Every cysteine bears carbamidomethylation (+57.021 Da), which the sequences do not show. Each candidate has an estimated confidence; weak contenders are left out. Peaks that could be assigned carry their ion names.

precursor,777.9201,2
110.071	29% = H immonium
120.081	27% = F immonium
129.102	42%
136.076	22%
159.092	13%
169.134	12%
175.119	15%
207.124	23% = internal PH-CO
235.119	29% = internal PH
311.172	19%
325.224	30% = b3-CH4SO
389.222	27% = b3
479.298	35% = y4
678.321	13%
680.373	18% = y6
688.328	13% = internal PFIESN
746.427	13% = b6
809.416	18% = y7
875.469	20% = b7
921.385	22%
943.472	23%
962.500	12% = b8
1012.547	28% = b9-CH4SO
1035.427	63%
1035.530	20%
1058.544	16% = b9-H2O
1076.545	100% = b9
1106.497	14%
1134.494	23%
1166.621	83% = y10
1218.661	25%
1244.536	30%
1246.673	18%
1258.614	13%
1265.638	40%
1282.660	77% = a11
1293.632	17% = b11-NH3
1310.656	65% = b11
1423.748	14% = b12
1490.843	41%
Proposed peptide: KLM[Oxidation]PFIESNPHLL
Posterior probability: 99%
Chemical formula: C72H115N17O19S | Calculated mass: 1553.8276 Da | Neutral mass: 1553.826 Da | Termini: one end was not made by the enzyme | Residues whose order the peaks leave open: K1-M3, P4-I6, P10-H11

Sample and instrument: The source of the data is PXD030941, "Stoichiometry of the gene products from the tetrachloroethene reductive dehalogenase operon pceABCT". Cleaved with trypsin. Instrument used: Orbitrap Exploris 480.